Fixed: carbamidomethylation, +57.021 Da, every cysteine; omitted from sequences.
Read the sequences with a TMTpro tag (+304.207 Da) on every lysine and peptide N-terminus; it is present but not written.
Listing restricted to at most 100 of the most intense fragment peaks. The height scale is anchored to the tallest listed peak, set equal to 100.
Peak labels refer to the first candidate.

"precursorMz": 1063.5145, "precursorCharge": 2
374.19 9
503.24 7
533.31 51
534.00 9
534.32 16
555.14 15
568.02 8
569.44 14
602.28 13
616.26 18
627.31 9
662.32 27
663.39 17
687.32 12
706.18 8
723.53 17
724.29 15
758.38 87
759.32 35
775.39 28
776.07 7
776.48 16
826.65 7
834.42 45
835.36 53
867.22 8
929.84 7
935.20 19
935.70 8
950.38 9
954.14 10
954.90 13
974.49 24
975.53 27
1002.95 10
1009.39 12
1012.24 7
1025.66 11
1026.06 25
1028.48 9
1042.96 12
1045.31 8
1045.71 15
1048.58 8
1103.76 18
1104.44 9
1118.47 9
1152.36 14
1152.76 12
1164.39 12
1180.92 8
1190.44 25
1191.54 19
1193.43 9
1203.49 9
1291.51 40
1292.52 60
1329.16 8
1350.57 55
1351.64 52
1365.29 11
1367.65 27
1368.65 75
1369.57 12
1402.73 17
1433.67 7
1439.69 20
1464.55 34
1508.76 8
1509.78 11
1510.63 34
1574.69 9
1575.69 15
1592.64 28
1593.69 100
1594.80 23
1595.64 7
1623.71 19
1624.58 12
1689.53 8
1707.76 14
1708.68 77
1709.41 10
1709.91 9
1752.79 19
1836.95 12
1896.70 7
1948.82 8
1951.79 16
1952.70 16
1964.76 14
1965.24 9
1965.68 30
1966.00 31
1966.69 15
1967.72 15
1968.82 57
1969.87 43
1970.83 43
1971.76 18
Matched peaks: no ion series assigned
Match: no peptide assigned

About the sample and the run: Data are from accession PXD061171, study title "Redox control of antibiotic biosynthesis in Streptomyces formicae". This sample is of Streptomyces formicae origin. Digestion enzyme: trypsin. The instrument was Orbitrap Eclipse, and the fragmentation method was CID. Fragment m/z values are accurate only to about 0.5.